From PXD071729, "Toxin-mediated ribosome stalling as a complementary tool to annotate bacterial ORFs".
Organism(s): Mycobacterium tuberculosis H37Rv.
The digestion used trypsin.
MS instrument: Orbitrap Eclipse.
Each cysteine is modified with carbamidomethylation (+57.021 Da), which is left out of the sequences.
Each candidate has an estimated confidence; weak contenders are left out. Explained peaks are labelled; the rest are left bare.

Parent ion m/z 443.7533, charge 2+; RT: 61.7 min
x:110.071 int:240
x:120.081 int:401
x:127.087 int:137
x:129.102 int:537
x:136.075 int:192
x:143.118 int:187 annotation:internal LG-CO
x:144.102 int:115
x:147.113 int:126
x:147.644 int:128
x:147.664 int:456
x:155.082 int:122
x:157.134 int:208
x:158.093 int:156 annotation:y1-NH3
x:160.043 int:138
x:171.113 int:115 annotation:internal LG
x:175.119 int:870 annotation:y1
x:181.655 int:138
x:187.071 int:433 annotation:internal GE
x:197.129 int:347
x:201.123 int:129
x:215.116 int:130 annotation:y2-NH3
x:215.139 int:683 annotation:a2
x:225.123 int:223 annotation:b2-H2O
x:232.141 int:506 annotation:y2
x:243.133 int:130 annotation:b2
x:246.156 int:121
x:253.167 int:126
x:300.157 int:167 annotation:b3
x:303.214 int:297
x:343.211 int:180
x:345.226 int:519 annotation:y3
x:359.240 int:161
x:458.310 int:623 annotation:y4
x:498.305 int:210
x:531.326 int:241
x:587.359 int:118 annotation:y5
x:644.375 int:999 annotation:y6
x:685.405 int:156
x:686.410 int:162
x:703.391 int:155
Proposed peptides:
- ELGEIIGR (prob. 99%)
Modified residues: none; Calculated mass: 885.4920 Da; Mass error: +0.1 ppm; Explained intensity: 53%; Cleavages seen: 6 of 7; Order not fixed by the main ion series: E1-L2